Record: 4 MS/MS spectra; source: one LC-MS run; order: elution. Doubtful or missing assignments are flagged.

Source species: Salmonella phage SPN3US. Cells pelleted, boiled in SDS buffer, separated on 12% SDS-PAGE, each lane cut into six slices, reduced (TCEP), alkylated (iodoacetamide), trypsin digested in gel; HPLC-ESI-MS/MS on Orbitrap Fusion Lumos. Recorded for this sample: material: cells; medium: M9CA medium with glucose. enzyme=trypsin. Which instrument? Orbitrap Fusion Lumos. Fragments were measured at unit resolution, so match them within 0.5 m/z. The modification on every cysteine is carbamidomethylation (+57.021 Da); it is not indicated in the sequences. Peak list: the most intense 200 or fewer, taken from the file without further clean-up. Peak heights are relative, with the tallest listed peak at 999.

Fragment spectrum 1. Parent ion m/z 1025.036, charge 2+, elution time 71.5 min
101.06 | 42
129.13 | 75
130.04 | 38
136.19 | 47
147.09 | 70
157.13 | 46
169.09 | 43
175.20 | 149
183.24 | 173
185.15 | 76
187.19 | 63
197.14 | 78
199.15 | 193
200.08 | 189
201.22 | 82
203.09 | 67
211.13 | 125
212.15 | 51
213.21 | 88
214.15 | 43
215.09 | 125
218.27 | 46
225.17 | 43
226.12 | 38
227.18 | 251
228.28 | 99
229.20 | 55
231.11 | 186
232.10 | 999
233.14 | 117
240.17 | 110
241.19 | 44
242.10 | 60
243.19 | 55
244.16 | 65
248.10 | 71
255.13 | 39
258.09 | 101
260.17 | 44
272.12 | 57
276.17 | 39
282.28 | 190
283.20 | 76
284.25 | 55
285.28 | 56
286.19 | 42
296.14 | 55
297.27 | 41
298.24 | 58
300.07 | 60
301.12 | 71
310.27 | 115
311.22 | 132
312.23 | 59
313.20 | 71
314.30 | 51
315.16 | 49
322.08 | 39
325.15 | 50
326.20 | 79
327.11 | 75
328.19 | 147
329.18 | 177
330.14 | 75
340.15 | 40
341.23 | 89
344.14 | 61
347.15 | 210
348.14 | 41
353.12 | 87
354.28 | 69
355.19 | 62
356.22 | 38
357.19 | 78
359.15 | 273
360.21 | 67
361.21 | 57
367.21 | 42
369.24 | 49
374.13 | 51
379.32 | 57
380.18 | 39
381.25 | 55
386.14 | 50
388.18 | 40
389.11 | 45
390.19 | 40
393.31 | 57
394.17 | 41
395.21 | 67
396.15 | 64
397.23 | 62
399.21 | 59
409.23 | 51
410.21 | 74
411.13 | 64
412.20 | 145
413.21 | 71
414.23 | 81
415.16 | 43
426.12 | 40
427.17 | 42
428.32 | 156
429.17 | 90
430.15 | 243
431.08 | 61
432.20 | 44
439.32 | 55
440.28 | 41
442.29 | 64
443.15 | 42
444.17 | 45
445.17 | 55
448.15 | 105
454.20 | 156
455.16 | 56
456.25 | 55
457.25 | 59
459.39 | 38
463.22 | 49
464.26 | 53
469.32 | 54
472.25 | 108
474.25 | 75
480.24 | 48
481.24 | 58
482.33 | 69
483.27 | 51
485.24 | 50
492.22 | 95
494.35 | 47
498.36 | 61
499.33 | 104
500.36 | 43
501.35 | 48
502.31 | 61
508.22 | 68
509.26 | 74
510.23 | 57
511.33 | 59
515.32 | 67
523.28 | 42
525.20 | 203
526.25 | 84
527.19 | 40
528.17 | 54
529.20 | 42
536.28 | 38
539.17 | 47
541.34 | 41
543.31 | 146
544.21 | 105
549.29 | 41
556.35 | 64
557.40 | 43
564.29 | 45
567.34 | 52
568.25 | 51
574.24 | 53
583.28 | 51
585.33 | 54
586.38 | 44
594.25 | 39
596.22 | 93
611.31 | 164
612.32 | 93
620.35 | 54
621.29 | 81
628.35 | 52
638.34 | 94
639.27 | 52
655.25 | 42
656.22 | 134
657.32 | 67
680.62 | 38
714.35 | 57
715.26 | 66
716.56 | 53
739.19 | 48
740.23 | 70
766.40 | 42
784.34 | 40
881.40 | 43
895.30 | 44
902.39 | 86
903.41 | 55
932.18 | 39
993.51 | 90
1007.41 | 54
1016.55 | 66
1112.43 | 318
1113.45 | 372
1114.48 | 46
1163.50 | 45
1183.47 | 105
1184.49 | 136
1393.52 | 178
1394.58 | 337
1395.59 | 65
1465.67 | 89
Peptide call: ILTEQAPIAPIYQYTN(deam)GR (0.99)
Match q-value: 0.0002
What each peak is: immonium Y at 136.19; y1+ at 175.20; a2+ at 199.15; y2-NH3+ at 215.09; b2+ at 227.18; y2+ at 232.10; b3-H2O+ at 310.27; b3+ at 328.19; y3-H2O+ at 329.18; y3+ at 347.15; y4-H2O+ at 430.15; b4-H2O+ at 439.32; y4+ at 448.15; b4+ at 457.25; b5-H2O+ at 567.34; b5+ at 585.33; y5+ at 611.31; a6+ at 628.35; b6-H2O+ at 638.34; b6+ at 656.22; b6+ iso1 at 657.32; y7+ at 902.39; y7+ iso1 at 903.41; y9+ at 1112.43; y10+ at 1183.47; y12+ at 1393.52

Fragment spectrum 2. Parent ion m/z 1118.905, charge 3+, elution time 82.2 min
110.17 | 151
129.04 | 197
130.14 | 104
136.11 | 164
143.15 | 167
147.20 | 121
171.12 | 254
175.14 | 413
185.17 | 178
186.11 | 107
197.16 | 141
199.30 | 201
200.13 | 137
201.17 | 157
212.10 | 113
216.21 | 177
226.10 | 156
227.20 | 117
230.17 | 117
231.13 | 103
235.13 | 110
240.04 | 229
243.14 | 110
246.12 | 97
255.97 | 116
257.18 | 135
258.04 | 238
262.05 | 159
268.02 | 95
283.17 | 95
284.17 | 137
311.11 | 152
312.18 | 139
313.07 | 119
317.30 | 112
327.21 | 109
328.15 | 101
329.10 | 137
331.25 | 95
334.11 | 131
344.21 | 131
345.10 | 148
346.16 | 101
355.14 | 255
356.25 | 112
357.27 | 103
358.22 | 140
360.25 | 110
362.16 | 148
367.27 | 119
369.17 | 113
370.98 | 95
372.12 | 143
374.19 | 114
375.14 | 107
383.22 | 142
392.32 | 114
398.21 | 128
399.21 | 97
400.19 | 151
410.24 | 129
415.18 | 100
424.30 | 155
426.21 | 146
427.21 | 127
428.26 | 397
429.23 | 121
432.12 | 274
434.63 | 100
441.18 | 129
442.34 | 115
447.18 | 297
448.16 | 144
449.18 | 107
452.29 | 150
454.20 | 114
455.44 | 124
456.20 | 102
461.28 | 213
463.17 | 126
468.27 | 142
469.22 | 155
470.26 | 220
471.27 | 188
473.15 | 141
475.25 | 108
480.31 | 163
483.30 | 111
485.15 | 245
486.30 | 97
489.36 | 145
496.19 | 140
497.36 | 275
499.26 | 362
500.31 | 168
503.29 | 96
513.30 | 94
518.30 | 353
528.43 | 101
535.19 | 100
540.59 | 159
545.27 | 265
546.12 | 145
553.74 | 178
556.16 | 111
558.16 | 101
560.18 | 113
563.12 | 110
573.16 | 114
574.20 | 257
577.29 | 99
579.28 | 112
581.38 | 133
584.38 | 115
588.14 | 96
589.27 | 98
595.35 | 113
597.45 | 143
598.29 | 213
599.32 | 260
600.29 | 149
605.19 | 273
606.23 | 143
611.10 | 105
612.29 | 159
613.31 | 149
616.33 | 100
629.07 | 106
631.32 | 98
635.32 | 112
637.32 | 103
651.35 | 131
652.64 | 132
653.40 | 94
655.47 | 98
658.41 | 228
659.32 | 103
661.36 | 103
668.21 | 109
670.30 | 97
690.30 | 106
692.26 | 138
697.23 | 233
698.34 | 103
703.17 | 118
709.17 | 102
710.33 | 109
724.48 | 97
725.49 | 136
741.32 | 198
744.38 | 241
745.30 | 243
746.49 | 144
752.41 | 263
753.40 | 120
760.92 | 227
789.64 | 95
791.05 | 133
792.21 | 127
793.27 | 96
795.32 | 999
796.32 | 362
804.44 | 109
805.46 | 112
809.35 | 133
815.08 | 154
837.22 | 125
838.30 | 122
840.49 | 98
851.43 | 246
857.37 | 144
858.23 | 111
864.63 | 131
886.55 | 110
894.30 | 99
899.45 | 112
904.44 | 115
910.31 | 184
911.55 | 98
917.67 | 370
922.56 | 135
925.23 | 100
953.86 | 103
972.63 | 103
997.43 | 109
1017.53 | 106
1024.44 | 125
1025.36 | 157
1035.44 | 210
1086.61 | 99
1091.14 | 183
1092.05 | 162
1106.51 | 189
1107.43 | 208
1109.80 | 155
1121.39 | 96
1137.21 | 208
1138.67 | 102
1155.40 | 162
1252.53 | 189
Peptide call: TPAGTKPVVALASQQAPQEN(deam)LDLNDPVNYFR (0.40); else TPAGTKPVVALASQQAPQ(deam)ENLDLNDPVNYFR (0.20); else TPAGTKPVVALASQQAPQENLDLN(deam)DPVNYFR (0.20)
What each peak is, assuming the first: immonium Y at 136.11; y1+ at 175.14; b4+ or b7++ at 327.21; b5+ at 428.26; b5+ iso1 at 429.23; y3+ at 485.15; y3+ iso1 at 486.30; b11++ at 518.30; y4+ at 599.32; b8+ at 752.41; b8+ iso1 at 753.40; y6+ at 795.32; y6+ iso1 at 796.32; b9+ at 851.43; y7+ at 910.31; y15++ at 917.67; b10+ at 922.56; y17++ or b11-H2O+ at 1017.53; y8+ at 1024.44; b22++ at 1109.80; y10+ or y22++ at 1252.53

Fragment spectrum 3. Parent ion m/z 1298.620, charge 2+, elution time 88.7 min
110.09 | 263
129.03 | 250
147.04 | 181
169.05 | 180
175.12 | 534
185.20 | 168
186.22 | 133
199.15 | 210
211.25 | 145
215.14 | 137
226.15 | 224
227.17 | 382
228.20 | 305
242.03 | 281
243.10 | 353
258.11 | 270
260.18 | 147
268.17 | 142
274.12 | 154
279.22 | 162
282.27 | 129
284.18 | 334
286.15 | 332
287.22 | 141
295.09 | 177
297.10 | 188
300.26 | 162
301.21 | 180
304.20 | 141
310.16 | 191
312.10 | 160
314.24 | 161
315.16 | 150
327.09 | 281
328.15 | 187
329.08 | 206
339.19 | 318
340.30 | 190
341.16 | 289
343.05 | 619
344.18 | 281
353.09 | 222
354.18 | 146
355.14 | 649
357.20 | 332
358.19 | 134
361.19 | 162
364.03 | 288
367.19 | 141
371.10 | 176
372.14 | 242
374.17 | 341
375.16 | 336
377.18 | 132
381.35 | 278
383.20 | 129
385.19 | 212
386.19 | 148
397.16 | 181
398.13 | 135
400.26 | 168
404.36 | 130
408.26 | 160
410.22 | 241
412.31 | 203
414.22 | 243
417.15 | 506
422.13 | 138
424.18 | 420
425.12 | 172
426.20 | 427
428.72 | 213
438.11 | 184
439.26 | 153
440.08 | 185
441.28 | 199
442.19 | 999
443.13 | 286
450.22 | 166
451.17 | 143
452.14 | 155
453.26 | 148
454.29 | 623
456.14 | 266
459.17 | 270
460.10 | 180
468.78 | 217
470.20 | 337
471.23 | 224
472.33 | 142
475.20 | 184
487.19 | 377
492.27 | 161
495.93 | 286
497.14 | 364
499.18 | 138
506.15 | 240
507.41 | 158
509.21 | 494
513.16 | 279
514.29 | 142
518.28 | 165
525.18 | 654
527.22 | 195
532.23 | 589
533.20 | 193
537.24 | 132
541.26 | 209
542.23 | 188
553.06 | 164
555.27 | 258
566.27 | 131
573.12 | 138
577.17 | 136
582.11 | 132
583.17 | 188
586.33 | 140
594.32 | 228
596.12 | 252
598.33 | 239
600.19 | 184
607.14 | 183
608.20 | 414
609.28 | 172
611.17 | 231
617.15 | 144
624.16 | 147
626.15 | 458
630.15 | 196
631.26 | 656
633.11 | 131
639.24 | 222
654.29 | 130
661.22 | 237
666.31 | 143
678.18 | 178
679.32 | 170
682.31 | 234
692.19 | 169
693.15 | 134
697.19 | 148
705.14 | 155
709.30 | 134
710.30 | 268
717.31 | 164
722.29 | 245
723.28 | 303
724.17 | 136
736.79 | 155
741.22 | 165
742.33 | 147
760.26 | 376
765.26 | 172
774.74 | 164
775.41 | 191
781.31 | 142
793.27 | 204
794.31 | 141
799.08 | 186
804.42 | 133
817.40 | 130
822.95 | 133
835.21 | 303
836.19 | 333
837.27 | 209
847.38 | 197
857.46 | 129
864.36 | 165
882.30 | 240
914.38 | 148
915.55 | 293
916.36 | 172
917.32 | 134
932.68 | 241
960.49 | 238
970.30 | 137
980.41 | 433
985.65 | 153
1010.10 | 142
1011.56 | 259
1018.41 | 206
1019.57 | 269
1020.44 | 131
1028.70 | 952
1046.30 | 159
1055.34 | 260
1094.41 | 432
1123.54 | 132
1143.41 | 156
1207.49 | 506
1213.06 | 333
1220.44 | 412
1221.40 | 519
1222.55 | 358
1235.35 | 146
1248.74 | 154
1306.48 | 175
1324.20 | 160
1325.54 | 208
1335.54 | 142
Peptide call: VDAVGVPEHN(deam)EDIPYWIEDLER (0.45); else VDAVGVPEHNEDIPYWIEDLER selected as M+1 (0.40)
What each peak is, assuming the first: immonium H at 110.09; y1+ at 175.12; b2+ at 215.14; a3+ at 258.11; b3+ at 286.15; y2+ at 304.20; a4+ at 357.20; b4-H2O+ at 367.19; b4+ at 385.19; a5+ at 414.22; y3+ at 417.15; b5-H2O+ at 424.18; b5+ at 442.19; b5+ iso1 at 443.13; y4+ at 532.23; y4+ iso1 at 533.20; b6+ at 541.26; y5+ at 661.22; y7+ at 960.49; y15++ at 980.41; y16++ at 1028.70; y8+ at 1123.54; y9+ at 1220.44

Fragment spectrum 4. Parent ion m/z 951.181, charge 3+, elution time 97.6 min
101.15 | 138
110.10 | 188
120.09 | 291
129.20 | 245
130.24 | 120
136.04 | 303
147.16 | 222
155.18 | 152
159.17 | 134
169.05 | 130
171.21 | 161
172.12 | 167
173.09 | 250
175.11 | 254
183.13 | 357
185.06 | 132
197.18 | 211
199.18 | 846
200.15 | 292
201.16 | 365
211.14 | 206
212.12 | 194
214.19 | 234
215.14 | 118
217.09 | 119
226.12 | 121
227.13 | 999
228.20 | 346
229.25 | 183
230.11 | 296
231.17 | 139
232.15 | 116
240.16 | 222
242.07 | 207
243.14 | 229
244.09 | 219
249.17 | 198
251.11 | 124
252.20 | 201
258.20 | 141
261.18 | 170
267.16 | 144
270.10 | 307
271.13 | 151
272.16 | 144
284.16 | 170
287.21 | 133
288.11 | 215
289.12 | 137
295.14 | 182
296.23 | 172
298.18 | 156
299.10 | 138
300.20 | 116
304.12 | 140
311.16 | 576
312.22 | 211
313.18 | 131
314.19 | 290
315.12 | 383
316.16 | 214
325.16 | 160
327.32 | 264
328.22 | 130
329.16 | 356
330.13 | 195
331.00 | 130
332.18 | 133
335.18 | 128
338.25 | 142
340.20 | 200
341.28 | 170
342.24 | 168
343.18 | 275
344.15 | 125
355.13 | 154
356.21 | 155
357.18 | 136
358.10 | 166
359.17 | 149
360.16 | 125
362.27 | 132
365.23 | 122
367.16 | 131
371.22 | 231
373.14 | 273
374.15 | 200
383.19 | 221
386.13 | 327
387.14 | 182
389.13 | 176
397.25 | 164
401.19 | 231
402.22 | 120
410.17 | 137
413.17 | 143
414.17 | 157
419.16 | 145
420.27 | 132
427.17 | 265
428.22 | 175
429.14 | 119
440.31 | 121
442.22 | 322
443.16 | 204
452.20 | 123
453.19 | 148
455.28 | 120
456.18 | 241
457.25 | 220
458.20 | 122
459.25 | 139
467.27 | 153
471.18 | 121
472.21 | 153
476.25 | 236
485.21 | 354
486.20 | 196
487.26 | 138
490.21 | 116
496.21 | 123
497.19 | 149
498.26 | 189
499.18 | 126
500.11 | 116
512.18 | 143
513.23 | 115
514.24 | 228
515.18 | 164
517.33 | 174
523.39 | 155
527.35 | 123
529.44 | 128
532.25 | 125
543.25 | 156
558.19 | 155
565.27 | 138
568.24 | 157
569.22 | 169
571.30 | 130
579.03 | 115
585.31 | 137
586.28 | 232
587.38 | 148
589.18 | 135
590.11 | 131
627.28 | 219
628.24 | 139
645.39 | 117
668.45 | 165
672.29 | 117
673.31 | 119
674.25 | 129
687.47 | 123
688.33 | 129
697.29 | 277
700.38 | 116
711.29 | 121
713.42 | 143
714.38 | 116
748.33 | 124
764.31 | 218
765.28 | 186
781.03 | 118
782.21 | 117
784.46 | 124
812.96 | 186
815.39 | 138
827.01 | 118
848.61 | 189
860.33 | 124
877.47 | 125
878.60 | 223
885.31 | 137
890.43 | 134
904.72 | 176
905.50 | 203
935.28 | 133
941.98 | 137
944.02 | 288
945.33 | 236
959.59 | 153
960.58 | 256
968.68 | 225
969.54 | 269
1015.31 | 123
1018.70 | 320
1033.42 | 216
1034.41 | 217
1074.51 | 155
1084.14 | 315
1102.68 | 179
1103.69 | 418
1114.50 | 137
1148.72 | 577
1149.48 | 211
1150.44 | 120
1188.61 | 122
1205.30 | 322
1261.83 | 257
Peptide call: VTQLLEMVQLAHLADRFPAQLSGGQK selected as M+1 (0.99)
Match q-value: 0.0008
What each peak is: immonium H at 110.10; immonium F at 120.09; y1+ at 147.16; b2-H2O+ at 183.13; b2+ at 201.16; b3-H2O+ at 311.16; b3+ at 329.16; y3+ at 332.18; y4+ at 389.13; b4+ at 442.22; y5+ at 476.25; y6+ at 589.18; y15++ at 812.96; b7+ at 815.39; y16++ at 848.61; y19++ at 1018.70; y20++ at 1084.14; y21++ at 1148.72; y11+ at 1188.61; y22++ at 1205.30; y23++ at 1261.83